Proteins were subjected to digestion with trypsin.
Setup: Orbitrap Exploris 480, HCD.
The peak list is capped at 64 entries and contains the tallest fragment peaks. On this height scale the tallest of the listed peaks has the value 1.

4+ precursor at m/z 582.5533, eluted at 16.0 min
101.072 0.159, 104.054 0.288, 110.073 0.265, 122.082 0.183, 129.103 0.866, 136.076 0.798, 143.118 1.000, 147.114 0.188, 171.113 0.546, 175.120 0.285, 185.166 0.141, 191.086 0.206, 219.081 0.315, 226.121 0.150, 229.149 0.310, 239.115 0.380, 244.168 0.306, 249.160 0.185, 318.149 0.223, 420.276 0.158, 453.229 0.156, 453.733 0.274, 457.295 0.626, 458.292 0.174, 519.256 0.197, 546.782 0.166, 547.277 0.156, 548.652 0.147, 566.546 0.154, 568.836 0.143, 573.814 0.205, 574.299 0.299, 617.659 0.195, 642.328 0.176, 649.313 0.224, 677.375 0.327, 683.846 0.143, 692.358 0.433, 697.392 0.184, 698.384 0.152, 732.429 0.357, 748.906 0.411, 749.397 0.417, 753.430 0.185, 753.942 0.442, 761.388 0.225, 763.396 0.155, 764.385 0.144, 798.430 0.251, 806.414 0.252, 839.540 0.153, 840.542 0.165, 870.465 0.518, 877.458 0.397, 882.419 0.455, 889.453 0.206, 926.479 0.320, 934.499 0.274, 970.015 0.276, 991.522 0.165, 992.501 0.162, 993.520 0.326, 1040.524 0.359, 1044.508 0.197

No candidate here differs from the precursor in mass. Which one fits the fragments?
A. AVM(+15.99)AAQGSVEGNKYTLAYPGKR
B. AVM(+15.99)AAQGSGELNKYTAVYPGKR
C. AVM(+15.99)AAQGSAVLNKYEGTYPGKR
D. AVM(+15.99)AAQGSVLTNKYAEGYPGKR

Candidate D, AVM(+15.99)AAQGSVLTNKYAEGYPGKR. b and y ions matched in the spectrum: 10 for A, 9 for B, 9 for C and 16 for D.

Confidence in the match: near certain
Fragment annotation:
* 143.118 = a2
* 136.076 = imm Y
* 457.295 = y4
* 171.113 = b2
* 870.465 = y16++
* 692.358 = y12++
* 748.906 = y13++
* 877.458 = y8
* 1040.524 = y9
* 677.375 = y6
* 926.479 = b10-H2O
* 219.081 = internal M(+15.99)A
* 229.149 = y4++
* 104.054 = imm M
* 175.120 = y1
* 970.015 = y18++
* 934.499 = y17++
* 806.414 = y7
* 798.430 = y14++
* 761.388 = b15++
* 318.149 = b3
* 191.086 = internal M(+15.99)A-CO
* 101.072 = imm Q
* 683.846 = y12-NH3++